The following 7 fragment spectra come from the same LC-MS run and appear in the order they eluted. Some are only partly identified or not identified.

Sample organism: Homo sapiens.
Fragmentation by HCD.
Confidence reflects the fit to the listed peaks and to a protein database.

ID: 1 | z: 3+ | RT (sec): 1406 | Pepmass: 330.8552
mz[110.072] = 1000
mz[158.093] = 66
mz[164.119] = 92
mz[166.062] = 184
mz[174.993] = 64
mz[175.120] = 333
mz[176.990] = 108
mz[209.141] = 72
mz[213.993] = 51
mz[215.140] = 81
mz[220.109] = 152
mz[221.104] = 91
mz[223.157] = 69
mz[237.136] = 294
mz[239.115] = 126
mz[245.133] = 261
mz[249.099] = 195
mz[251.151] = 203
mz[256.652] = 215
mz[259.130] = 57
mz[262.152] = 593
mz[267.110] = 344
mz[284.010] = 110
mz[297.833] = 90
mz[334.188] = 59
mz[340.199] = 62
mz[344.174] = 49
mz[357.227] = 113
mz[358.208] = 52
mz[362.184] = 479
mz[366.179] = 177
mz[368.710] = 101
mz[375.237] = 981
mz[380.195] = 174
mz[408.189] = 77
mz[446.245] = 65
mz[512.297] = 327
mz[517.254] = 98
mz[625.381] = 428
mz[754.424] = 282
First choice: VHELHLSR, secure
PTMs: none; Matched intensity: 82%; Measured neutral mass: 989.544 Da
Fragment matches: immonium H 110.072 | y3 375.237 | y2 262.152 | HEL-18 internal 362.184 | y5 625.381 | HE internal 267.110 | y1 175.120 | y4 512.297 | b2 237.136 | y6 754.424 | y4^2+ 256.652 | LH internal 251.151 | HE-18 internal 249.099 | b3 366.179 | HEL internal 380.195 | HE-28 internal 239.115 | y3-18 357.227 | y6-18^2+ 368.710 | HELH internal 517.254 | y7^3+ 297.833 | a2 209.141 | LH-28 internal 223.157 | y1-17 158.093 | y7^2+ 446.245 | y3-17 358.208

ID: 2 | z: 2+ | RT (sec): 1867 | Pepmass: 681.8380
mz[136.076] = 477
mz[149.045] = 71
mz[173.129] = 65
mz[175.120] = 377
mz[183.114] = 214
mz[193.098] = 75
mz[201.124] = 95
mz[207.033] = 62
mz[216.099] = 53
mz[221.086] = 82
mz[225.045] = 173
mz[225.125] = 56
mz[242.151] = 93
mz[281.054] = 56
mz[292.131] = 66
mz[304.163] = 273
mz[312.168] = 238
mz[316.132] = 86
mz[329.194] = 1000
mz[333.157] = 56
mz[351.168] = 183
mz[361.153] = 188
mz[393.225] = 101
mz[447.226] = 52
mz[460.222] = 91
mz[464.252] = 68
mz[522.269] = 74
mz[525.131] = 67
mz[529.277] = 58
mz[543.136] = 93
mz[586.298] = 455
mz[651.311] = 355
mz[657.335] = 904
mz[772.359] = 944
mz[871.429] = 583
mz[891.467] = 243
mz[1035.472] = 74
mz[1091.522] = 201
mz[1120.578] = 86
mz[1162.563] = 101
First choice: LSAGYVDAGAEPGR, secure
PTMs: none; Matched intensity: 68%; Measured neutral mass: 1361.661 Da
Fragment matches: y3 329.194 | y8 772.359 | y7 657.335 | y9 871.429 | immonium Y 136.076 | y6 586.298 | y1 175.120 | y3-17 312.168 | b2-18 183.114 | y11 1091.522 | y12 1162.563 | b2 201.124 | AGY internal 292.131 | a2 173.129 | y5 529.277 | SAG internal 216.099

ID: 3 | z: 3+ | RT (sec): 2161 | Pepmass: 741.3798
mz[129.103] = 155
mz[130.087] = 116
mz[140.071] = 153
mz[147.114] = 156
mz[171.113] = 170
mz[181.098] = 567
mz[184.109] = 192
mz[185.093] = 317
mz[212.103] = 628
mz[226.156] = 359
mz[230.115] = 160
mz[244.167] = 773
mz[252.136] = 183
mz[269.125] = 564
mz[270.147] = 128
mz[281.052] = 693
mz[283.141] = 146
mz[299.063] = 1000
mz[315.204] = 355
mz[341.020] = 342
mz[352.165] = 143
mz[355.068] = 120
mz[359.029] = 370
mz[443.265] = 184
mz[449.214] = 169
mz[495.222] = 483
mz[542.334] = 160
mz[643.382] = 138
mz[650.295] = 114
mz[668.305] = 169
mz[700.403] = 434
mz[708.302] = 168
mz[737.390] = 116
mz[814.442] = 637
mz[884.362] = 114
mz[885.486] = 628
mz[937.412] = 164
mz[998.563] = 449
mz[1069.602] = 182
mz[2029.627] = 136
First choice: QTPNASSPGNPTALANGTVQAPK as its M+1 isotope, probable
PTMs: none; Matched intensity: 63%; Measured neutral mass: 2221.118 Da (M+1 peak)
Fragment matches: y2 244.167 | y8 814.442 | b2-18 212.103 | y9 885.486 | PGN internal 269.125 | b5-17 495.222 | y10 998.563 | y7 700.403 | y2-18 226.156 | y3 315.204 | SP internal 185.093 | y4 443.265 | PTA-18 internal 252.136 | y11 1069.602 | b7-18 668.305 | b10-17 937.412 | y5 542.334 | b2 230.115 | y1 147.114 | y1-18 129.103 | PNA internal 283.141 | y6 643.382 | PTA internal 270.147 | y1-17 130.087

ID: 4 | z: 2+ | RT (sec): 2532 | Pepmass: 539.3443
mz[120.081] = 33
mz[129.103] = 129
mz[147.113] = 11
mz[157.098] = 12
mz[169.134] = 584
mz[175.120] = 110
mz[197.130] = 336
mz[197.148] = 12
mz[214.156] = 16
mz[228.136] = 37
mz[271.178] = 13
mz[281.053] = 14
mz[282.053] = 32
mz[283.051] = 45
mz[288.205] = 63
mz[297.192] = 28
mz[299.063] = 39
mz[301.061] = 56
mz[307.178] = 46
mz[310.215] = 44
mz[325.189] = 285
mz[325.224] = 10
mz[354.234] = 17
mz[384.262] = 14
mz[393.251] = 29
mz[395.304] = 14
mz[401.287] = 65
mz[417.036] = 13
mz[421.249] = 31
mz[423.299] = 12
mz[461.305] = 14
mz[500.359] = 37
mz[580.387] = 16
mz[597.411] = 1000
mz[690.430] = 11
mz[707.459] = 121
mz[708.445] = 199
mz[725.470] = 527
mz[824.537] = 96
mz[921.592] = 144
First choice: GVPVQPVLIR, favoured or GVPVQPVLLR, outside chance
Measured neutral mass: 1076.674 Da
Fragment matches (best match): y5 597.411 | VP-28 internal 169.134 | y6 725.470 | VP internal 197.130 | PVQ internal 325.189 | y6-17 708.445 | y8 921.592 | a2 129.103 | y1 175.120 | y7 824.537 | y3 401.287 | y2 288.205 | PVL internal 310.215 | y4 500.359 | VQ internal 228.136 | y5-17 580.387 | y3-17 384.262 | y8^2+ 461.305 | y2-17 271.178 | b2 157.098 | PVLI internal 423.299

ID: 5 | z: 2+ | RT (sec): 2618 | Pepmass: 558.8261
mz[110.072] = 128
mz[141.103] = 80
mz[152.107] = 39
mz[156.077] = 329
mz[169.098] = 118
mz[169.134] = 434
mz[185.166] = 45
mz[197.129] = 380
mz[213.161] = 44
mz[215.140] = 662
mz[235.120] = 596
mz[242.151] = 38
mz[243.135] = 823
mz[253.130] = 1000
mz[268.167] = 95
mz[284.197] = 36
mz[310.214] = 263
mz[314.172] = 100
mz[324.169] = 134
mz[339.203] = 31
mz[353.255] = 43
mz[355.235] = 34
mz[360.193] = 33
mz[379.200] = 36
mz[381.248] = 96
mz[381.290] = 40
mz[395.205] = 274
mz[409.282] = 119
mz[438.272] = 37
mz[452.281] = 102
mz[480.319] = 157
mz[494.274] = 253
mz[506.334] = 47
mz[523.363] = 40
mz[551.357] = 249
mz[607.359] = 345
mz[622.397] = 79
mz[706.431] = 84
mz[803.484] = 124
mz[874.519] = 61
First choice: LQ[+0.9840]APVLVAAPH, secure
PTMs: deamidation on Q2; Matched intensity: 94%; Measured neutral mass: 1115.638 Da
Fragment matches: y2 253.130 | b2 243.135 | a2 215.140 | y2-18 235.120 | PV-28 internal 169.134 | PV internal 197.129 | y6 607.359 | y1 156.077 | y4 395.205 | PVL internal 310.214 | y5 494.274 | PVLVAA internal 551.357 | PVLVA internal 480.319 | y3 324.169 | immonium H 110.072 | y8 803.484 | PVLV internal 409.282 | AP internal 169.098 | b3 314.172 | APVL internal 381.248 | APV internal 268.167 | y7 706.431 | AP-28 internal 141.103 | y9 874.519 | VL-28 internal 185.166 | VL internal 213.161 | VAA internal 242.151 | LVA internal 284.197 | LVAA internal 355.235 | VAAP internal 339.203

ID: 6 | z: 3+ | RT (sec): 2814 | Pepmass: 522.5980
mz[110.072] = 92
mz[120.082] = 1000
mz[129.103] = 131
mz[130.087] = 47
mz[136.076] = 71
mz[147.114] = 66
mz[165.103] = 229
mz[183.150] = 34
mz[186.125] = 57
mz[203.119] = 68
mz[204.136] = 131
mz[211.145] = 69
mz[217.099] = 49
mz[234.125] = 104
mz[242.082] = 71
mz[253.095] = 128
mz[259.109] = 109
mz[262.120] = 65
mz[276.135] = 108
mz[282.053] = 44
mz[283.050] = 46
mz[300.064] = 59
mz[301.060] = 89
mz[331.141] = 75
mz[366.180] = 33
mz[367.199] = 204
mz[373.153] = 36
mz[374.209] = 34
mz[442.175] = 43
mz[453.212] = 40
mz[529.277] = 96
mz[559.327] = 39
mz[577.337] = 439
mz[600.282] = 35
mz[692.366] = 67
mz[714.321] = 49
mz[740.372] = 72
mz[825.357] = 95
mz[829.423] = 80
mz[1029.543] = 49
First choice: FQNFSLHDPLYGK, secure
PTMs: none; Matched intensity: 73%; Measured neutral mass: 1564.772 Da
Fragment matches: immonium F 120.082 | y5 577.337 | y3 367.199 | y1-18 129.103 | y2 204.136 | HD internal 253.095 | b2-17 259.109 | b2 276.135 | NF-28 internal 234.125 | immonium H 110.072 | y7 829.423 | immonium Y 136.076 | PL internal 211.145 | y6 692.366 | y1 147.114 | NF internal 262.120 | y2-18 186.125 | y9 1029.543 | y1-17 130.087 | SLHD internal 453.212 | b3-17 373.153 | PL-28 internal 183.150 | PLY internal 374.209 | LHD internal 366.180

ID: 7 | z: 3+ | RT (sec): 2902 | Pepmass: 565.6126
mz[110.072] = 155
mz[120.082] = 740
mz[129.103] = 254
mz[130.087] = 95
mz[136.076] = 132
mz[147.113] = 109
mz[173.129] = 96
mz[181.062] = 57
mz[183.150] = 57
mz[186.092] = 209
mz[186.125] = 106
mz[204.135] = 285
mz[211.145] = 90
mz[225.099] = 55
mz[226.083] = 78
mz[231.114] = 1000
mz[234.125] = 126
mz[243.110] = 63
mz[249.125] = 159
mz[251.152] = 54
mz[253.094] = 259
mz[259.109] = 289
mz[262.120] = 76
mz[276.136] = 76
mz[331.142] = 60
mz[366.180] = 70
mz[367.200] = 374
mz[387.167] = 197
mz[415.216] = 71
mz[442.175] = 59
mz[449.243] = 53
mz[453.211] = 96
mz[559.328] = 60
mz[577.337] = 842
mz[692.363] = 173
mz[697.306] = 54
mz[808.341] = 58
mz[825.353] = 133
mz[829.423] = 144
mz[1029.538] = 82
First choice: QFQN[+0.9840]FSLHDPLYGK, uncertain or QFQ[+0.9840]NFSLHDPLYGK, outside chance or Q[+0.9840]FQNFSLHDPLYGK, outside chance
Measured neutral mass: 1693.816 Da
Fragment matches (best match): y5 577.337 | immonium F 120.082 | y3 367.200 | b2-17 259.109 | y2 204.135 | HD internal 253.094 | y1-18 129.103 | b3-17 387.167 | y6 692.363 | immonium H 110.072 | y7 829.423 | immonium Y 136.076 | y1 147.113 | y2-18 186.125 | SLHD internal 453.211 | y1-17 130.087 | PL internal 211.145 | y9 1029.538 | b2 276.136 | y7^2+ 415.216 | LHD internal 366.180 | PL-28 internal 183.150 | HD-28 internal 225.099 | LH internal 251.152